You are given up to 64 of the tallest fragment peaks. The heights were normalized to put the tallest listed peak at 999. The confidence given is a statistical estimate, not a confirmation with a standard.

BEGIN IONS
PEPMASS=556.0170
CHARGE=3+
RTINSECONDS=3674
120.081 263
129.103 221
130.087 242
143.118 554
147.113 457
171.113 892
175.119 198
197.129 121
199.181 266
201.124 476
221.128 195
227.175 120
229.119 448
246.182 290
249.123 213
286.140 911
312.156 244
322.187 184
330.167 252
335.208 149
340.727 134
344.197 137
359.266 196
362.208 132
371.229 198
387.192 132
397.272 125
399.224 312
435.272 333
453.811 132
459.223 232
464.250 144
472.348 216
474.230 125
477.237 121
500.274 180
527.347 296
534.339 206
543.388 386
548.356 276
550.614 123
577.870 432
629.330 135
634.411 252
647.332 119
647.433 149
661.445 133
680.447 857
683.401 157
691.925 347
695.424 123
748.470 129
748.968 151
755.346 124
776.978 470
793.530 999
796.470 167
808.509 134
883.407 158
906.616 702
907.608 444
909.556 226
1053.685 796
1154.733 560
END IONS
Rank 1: IGLDLTFIIHALLVK, confident
PTMs: none
Calculated monoisotopic mass: 1665.0229 Da
Mass error: +3.8 ppm
Protein match: Exocyst complex component 8 (EXOC8, Q8IYI6)
Species: Homo sapiens
Measured neutral mass: 1665.029 Da
Annotation:
120.081 → imm. F
129.103 → y1-H2O
130.087 → y1-NH3
143.118 → a2
147.113 → y1
171.113 → b2
199.181 → internal II-CO
201.124 → internal LD-CO
221.128 → internal TF-CO
227.175 → internal II
229.119 → internal LD
246.182 → y2
249.123 → internal TF
286.140 → internal GLD
312.156 → internal DLT-H2O
322.187 → internal IHA
330.167 → internal DLT
340.727 → y6^2
344.197 → internal LTF-H2O
359.266 → y3
362.208 → internal LTF
371.229 → a4
397.272 → y7^2
399.224 → b4
435.272 → internal IIHA
453.811 → y8^2
472.348 → y4
477.237 → internal DLTF
527.347 → y9^2
543.388 → y5
577.870 → y10^2
634.411 → y11^2
680.447 → y6
691.925 → y12^2
748.470 → y13^2
748.968 → y13^2 isotope
776.978 → y14^2
793.530 → y7
906.616 → y8
1053.685 → y9
1154.733 → y10

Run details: Species: Homo sapiens. Fragmentation type: HCD.